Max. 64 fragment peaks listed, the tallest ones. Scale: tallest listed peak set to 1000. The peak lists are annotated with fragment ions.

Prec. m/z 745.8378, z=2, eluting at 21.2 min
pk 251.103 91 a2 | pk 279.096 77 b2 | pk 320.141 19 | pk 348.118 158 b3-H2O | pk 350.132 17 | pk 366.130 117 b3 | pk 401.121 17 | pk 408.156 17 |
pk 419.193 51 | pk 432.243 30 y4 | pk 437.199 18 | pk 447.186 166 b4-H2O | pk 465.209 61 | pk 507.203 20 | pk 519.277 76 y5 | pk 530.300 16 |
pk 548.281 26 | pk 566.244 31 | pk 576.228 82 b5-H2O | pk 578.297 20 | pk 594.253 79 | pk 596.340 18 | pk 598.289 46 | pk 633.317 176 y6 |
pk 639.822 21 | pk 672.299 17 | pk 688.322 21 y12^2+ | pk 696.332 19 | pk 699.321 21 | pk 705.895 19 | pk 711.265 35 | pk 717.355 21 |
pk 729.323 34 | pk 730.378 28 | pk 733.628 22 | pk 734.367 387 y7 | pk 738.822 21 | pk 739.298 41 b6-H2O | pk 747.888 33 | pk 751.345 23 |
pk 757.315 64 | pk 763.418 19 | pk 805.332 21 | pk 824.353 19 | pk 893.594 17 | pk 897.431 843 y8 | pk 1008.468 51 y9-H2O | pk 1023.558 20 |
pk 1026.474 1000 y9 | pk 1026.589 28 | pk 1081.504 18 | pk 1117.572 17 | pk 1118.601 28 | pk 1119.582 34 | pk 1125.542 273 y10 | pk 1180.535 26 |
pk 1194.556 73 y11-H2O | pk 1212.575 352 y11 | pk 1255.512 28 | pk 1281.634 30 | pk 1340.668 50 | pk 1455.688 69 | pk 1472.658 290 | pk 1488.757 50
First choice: DYSVEYTNSDLGK (prob. 99%)
Mods: none
Elemental formula: C64H95N15O26
Monoisotopic mass: 1489.6573 Da
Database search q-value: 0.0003
Precursor neutral mass: 1489.661 Da

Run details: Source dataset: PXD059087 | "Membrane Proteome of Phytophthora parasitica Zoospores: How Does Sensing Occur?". Source species: Phytophthora nicotianae. Recorded for this sample: material: zoospore cell body membrane fraction; time: zoospore stage; medium: V8 liquid medium, then 2% water agar for 7 days, zoospores released in water; extract: membrane-enriched (Mem-PER), SDS-PAGE gel band in-gel tryptic digest. Protein digestion was performed with trypsin. Acquired on timsTOF Pro.